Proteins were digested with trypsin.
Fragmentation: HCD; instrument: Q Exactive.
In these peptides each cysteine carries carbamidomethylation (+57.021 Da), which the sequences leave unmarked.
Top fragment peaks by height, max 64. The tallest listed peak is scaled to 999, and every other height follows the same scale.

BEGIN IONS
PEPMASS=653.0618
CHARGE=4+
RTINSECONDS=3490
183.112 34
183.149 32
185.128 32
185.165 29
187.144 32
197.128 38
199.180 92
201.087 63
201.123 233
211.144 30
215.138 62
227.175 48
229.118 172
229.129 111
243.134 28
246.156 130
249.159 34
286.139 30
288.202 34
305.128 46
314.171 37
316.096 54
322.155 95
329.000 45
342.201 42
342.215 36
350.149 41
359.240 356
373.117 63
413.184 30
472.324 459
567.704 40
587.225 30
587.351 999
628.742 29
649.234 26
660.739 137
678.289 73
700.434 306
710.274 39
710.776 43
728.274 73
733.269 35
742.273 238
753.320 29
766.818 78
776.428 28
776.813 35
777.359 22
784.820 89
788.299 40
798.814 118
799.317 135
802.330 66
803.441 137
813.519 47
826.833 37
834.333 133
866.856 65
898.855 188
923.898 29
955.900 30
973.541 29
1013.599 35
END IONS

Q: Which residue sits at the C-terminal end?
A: R, that is, arginine.

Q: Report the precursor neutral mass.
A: A neutral mass of 2608.218 Da follows from (m/z − 1.00728) × 4.

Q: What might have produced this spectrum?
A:
1. WYADHDM(+15.99)HTM(+15.99)YIAEIIDILAR: 99%

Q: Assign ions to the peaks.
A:
y5	587.35
y4	472.32
y3	359.24
y6	700.43
b11++	742.27
int(ID-CO)	201.12
b14++	898.86
int(ID)	229.12
b10++	660.74
b12++ M+1	799.32
b13++	834.33
y2	246.16
b12++	798.81
y2-NH3	229.13
a2	322.16
int(II-CO)	199.18
int(AE)	201.09
int(EI-CO)	215.14
int(II)	227.18
y7	813.52
int(IID)	342.20
b2	350.15
b6	788.30
int(IAE)	314.17
y3-NH3	342.22
y9	1013.60
b11-H2O++	733.27
int(IA)	185.13
b9++	587.23
int(EI)	243.13

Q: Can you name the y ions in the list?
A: y2, y3, y4, y5, y6, y7 and y9.

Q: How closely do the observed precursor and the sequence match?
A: The theoretical value, m/z 653.0595, yields a relative error of +3.5 ppm.